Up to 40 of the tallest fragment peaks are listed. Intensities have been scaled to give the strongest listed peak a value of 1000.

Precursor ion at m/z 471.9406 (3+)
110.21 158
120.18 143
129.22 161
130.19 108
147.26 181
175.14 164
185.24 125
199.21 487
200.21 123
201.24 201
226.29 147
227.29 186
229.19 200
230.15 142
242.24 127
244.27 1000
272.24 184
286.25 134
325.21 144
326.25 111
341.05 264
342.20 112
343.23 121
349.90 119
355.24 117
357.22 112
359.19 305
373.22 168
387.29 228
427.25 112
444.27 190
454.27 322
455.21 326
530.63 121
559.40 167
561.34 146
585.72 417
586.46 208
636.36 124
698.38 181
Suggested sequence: ILQTFLHALTEK
Certainty: fairly confident, 90%
Modifications: none | Formula: C66H108N16O18 | Explained intensity: 30% | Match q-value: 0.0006 | Precursor neutral mass: 1412.800 Da
Interpreted peaks: immonium H 110.21, immonium F 120.18, y1-H2O 129.22, y1 147.26, a2 199.21, b2 227.29, y6 2+ or b6-H2O 2+ 349.90, b3 355.24, b6 2+ 359.19, b7 2+ 427.25, y9 2+ 530.63, y5 561.34, y6 698.38

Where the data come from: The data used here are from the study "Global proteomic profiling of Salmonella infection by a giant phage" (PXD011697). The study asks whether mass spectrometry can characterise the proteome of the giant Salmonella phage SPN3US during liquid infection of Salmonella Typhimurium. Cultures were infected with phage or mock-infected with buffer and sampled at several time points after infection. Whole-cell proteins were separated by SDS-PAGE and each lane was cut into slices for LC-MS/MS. The sample: organism: Salmonella enterica serovar Typhimurium; material: cells; medium: M9CA medium with glucose. Enzymatic digestion was performed using trypsin. The peptides were measured on Orbitrap Fusion Lumos. Fragment masses are of low resolution, good to about 0.5 m/z.